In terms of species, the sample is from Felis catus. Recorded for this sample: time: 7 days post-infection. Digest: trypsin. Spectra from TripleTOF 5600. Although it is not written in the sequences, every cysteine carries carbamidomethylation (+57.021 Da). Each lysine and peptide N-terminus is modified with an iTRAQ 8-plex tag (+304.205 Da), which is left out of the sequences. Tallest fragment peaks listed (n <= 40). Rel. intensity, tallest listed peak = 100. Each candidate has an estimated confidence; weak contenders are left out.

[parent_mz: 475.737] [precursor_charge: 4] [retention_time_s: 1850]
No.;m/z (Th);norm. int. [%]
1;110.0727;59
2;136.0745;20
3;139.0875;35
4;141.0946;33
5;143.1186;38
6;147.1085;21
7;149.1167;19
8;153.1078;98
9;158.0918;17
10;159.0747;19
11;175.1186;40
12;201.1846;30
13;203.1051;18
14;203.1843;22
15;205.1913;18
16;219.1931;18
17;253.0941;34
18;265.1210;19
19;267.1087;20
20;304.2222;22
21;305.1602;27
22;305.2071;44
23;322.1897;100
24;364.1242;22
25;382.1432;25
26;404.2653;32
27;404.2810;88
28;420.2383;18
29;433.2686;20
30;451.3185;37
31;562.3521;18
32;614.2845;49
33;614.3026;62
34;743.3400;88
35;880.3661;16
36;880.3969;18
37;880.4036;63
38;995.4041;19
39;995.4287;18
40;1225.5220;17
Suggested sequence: VTGLTEDHEYEFR [0.99]
Elemental formula: C77[13C]7H126N21[15N]O28 | Theoretical neutral mass: 1898.9317 Da | Intensity explained: 44% | Cleavages seen: 9 of 12 | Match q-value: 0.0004 | Source protein: Titin (TTN, A0ABI8A553) | Residues: 26023-26035 | Precursor neutral mass: 1898.919 Da
Fragment ions:
110.07 → immonium H
136.07 → immonium Y
158.09 → y1-NH3+
175.12 → y1+
253.09 → internal-DH
267.11 → internal-HE
305.16 → y2-NH3+
322.19 → y2+
404.28 → b1+
562.35 → b3+
614.28 → y4+
743.34 → y5+
880.40 → y6+
995.43 → y7+
1225.52 → y9+